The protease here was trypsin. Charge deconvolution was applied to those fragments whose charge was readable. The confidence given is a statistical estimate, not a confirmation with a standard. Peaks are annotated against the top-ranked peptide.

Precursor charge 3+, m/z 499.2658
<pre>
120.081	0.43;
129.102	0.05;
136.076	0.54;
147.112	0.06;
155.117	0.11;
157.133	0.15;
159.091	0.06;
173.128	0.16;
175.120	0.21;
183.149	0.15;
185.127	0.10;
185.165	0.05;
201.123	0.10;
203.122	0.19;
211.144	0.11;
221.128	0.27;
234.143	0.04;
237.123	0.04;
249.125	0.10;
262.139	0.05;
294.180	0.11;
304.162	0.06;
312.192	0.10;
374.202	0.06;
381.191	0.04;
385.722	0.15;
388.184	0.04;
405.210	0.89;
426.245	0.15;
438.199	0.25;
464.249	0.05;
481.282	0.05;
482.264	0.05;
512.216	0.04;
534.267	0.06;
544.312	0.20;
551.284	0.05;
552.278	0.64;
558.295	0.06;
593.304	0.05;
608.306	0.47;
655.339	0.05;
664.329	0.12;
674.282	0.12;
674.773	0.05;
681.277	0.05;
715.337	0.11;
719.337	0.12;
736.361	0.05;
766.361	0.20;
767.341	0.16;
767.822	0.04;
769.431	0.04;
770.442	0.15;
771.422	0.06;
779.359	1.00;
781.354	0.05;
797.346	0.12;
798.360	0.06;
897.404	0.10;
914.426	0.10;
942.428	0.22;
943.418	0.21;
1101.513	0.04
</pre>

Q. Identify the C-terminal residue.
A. Lysine [K].

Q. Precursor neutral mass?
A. Multiplying (m/z − 1.00728) by 3 gives a neutral mass of 1494.776 Da.

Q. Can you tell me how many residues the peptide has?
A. 14 residues in total.

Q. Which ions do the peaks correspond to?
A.
129.102	y1-H2O
136.076	imm Y
147.112	y1
157.133	a2
185.127	b2
234.143	y2
374.202	y4-CH4SO
438.199	y4
551.284	y5
608.306	y6
719.337	y7-NH3
736.361	y7
1101.513	y10

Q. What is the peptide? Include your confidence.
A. LAPITYTQGLGM[Oxidation]SK
Probability: 99%

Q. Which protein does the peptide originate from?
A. Ras-related protein Rac1 (LOC118264163, A0A9R0EGE5, Spodoptera frugiperda), residues 134 to 147 (shared; other genes: 2).

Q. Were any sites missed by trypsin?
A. None present.

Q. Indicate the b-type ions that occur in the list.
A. b2.

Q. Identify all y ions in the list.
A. y1, y2, y4, y5, y6, y7 and y10.